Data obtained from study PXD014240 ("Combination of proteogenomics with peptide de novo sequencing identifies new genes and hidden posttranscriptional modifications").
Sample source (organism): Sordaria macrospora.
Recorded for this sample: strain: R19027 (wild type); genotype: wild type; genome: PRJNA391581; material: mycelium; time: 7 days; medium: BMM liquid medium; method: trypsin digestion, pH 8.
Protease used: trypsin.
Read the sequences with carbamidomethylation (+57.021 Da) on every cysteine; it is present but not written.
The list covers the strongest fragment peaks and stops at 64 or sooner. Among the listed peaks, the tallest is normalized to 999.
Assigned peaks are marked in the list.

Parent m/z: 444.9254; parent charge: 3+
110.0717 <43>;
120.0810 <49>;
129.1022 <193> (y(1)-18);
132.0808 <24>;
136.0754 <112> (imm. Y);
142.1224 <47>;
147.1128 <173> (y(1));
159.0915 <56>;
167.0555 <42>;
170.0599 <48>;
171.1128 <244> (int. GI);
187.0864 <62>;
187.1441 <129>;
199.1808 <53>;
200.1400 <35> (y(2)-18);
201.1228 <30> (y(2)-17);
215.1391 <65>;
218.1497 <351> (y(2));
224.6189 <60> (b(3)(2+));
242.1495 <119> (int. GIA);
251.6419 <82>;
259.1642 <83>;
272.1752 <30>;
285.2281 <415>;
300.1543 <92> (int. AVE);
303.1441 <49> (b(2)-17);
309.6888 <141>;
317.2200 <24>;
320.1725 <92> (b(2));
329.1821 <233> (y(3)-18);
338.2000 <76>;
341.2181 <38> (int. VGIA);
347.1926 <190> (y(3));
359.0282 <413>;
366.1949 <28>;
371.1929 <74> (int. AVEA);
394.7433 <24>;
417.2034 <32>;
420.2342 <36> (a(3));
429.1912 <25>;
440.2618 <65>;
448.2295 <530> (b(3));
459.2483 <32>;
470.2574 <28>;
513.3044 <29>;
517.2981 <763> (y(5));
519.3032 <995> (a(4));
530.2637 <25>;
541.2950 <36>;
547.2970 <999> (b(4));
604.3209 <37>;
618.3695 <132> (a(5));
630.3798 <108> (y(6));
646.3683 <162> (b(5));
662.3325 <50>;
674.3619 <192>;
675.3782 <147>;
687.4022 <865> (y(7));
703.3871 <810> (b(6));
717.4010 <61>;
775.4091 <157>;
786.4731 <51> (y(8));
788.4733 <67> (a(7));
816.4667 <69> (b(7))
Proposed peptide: YRQVVGIAVEAK
Reliability: 99%
Other candidates: n/a
Monoisotopic mass: 1331.7561 Da
Bond coverage: 9 of 11
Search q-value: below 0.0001
Organism: Sordaria macrospora
Measured neutral mass: 1331.754 Da